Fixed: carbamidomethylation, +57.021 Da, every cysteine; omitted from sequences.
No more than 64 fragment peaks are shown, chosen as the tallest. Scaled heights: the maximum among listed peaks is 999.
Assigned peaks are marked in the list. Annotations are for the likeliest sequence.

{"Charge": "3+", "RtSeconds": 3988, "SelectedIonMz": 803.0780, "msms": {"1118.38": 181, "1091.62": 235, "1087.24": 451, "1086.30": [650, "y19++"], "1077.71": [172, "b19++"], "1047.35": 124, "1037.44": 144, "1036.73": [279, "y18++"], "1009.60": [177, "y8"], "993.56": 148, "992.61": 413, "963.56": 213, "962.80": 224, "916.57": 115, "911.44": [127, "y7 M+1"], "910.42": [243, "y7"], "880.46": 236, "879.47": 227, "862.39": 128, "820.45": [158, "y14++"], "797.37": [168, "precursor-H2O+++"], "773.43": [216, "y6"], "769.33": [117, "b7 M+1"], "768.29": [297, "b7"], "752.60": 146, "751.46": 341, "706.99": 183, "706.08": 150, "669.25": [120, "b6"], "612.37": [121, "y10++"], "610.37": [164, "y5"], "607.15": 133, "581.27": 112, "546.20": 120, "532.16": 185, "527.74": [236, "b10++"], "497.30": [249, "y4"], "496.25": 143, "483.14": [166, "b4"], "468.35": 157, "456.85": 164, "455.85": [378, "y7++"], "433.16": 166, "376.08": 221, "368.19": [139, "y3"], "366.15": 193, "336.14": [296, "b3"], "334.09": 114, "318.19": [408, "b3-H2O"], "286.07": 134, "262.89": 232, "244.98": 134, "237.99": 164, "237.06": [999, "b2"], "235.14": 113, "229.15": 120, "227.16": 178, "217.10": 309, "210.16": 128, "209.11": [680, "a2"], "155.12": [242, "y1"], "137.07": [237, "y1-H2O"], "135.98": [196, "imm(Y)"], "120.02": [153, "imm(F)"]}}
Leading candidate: HVVFGEVLDGMDVVHYIENVK[Label:13C(6)15N(2)]
Match confidence: 99%
Theoretical neutral mass: 2406.2133 Da; Mass error: -0.5 ppm; Intensity explained: 52%; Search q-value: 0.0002; Protein: Peptidyl-prolyl cis-trans isomerase D (CPR5, P35176); Species: Saccharomyces cerevisiae; Order taken from the database: H1-V2, G5-E6, L8-G10, D12-V13

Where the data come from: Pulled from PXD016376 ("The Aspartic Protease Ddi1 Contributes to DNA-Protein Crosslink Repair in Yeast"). Source organism: Saccharomyces cerevisiae. Experimental condition: material: chromatin fraction. The peptides result from digestion with trypsin. Recorded with HCD fragmentation (instrument: Orbitrap Fusion). Fragment tolerance: 0.5 m/z.